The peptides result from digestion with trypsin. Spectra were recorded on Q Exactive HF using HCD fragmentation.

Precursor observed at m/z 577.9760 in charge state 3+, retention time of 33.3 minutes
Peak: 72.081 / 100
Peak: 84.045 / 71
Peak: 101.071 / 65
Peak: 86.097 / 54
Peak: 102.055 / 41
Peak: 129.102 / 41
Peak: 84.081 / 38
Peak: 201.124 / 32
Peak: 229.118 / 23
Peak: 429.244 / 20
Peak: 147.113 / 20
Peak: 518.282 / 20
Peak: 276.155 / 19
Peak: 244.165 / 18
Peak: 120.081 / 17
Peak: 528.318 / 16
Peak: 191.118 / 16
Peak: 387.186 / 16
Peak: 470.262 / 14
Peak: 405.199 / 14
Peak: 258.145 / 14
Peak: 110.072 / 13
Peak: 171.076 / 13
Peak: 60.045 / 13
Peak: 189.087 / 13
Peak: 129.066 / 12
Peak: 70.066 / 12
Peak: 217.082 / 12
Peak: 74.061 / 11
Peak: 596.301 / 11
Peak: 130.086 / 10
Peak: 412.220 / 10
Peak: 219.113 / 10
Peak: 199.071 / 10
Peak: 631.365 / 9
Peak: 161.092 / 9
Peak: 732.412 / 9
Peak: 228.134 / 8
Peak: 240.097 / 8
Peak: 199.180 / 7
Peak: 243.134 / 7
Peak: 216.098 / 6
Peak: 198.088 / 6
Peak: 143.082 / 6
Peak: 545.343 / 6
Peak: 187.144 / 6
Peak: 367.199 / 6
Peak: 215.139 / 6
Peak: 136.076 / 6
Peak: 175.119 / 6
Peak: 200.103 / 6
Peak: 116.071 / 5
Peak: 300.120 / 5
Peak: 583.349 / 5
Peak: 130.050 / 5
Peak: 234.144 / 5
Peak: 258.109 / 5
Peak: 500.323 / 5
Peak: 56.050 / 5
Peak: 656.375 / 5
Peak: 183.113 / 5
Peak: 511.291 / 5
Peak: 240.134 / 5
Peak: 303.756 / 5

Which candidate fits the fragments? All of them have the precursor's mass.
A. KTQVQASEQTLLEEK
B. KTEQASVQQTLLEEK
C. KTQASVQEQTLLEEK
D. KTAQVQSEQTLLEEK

D (KTAQVQSEQTLLEEK). Series b and y, matched ions: 8 for A, 7 for B, 8 for C and 10 for D.

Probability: 99%
Peak identities:
Imm-S: 60.045
Imm-V: 72.081
y1++: 74.061
Imm-E-H2O: 84.045
Imm-K-NH3: 84.081
Imm-L/I: 86.097
Imm-Q: 101.071
Imm-E: 102.055
y1-H2O: 129.102
y1-NH3: 130.086
y1: 147.113
y2-H2O: 258.145
y2: 276.155
y3-H2O: 387.186
y3: 405.199
b4-NH3: 412.220
b4: 429.244
b5-NH3: 511.291
y4: 518.282
b5: 528.318
y5: 631.365
b6: 656.375
y6: 732.412